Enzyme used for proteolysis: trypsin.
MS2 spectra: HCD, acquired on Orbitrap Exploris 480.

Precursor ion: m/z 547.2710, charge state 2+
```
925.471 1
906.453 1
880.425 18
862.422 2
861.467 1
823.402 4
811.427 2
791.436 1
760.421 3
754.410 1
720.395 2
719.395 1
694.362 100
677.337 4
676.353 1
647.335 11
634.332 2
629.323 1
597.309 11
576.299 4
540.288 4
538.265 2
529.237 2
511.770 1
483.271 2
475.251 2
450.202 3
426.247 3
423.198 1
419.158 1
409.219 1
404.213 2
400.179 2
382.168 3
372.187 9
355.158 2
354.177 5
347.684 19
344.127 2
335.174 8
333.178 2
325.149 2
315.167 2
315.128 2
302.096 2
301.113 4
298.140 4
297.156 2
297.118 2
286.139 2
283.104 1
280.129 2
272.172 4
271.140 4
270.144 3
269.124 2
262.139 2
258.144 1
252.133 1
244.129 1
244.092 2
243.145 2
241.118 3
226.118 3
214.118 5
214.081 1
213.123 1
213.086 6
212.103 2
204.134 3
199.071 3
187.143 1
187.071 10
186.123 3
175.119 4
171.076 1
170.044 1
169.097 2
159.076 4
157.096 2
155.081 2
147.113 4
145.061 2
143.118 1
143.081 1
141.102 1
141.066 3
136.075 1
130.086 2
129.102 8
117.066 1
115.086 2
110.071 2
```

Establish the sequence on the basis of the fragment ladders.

In neutral form, the 2+ precursor at m/z 547.2710 has a mass of 1092.527 Da.

Here is the y series, read from the C-terminus and starting from water plus a proton (19.018):
y1 175.119: +156.101 = R
y2 272.172: +97.053 = P
y4 426.247: +154.075 = a gap that fits G + P (order open)
y5 483.271: +57.024 = G
y6 540.288: +57.017 = G
y7 597.309: +57.021 = G
y8 694.362: +97.053 = P
y9 823.402: +129.040 = E
y10 880.425: +57.023 = G
What is left from the last y ion to MH+: 213.11 = a gap that fits G + R, or N + V (order open)

With a proton (1.007) as the starting point, the b ladder from the N-terminus reads:
b(n) 214.118: +213.111 = a gap that fits G + R, or N + V (order open)
b(n) 271.140: +57.022 = G
b(n) 400.179: +129.039 = E

Result: <213.111>GEPGGG<154.075>PR, incomplete where a mass is shown.

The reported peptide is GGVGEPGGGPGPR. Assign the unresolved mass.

213.111 = GGV (calculated 213.111)
154.075 = PG (calculated 154.074)
The whole peptide comes to 1092.531 Da, against 1092.527 measured.

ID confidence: 99%
Fragment matches:
ion	m/z
internal-GV-CO	129.102
internal-PG	155.081
internal-GV	157.096
internal-GE-CO	159.076
y1	175.119
a3	186.123
internal-GE	187.071
internal-PGG	212.103
b3	214.118
a4	243.145
internal-PGP	252.133
internal-PGGG	269.124
b4	271.140
y2	272.172
internal-VGE	286.139
y8++	347.684
a5	372.187
b5-H2O	382.168
b5	400.179
y4-NH3	409.219
internal-PGGGPG	423.198
y4	426.247
y5	483.271
precursor-H2O++	538.265
y6	540.288
y7	597.309
y8-NH3	677.337
y8	694.362
y9	823.402
y10-H2O	862.422
y10	880.425